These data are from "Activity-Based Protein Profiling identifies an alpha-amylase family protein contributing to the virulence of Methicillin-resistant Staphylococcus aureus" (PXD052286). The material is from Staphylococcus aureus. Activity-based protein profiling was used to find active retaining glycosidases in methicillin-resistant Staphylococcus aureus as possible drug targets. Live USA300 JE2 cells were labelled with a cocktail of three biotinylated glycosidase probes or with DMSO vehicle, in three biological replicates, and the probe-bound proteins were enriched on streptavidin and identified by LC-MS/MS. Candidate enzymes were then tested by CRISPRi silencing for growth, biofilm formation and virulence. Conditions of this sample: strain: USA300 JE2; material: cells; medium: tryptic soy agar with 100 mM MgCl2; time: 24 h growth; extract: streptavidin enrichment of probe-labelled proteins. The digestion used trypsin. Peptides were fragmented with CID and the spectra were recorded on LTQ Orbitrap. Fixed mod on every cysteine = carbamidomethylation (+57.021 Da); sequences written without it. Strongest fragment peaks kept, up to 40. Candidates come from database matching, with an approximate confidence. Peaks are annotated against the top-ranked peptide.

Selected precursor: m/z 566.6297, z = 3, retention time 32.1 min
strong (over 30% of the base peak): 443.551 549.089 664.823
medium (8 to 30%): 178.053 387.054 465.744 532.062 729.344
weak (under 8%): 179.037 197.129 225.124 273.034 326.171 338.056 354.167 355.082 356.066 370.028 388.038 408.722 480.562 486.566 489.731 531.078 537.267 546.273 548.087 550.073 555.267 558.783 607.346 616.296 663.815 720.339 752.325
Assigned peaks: y5 (607.346), b9^2 (489.731), b10^2 (546.273), b10-H2O^2 (537.267)
Assignment: GHEPVLDETISPYLK - 0.60; else other - 0.40